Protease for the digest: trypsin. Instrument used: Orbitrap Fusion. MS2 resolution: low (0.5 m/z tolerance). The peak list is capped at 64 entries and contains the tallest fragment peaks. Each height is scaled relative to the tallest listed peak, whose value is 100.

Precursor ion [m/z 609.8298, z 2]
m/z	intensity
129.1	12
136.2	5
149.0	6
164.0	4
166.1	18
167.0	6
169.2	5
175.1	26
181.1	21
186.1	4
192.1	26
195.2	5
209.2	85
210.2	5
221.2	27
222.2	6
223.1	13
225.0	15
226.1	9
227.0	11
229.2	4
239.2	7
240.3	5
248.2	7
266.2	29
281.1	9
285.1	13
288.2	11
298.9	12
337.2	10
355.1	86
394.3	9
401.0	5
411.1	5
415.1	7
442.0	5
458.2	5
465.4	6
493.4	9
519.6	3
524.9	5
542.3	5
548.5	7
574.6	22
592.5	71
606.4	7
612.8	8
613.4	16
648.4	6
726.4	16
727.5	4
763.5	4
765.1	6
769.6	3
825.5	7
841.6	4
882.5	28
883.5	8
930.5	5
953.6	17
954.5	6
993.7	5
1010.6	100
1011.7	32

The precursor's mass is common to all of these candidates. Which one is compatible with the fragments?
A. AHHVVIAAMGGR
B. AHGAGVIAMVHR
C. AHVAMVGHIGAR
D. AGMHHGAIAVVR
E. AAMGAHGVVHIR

Result: B, AHGAGVIAMVHR.

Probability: 99%
Explained peaks: 175.1: y(1)+, 181.1: a(2)+, 209.2: b(2)+, 248.2: b(3)-H2O+, 266.2: b(3)+, 337.2: b(4)+, 394.3: b(5)+, 493.4: b(6)+, 542.3: y(4)+, 574.6: y(11)++, 606.4: b(7)+, 613.4: y(5)+, 726.4: y(6)+, 727.5: y(6)+ 13C, 825.5: y(7)+, 882.5: y(8)+, 883.5: y(8)+ 13C, 953.6: y(9)+, 954.5: y(9)+ 13C, 993.7: y(10)-NH3+, 1010.6: y(10)+, 1011.7: y(10)+ 13C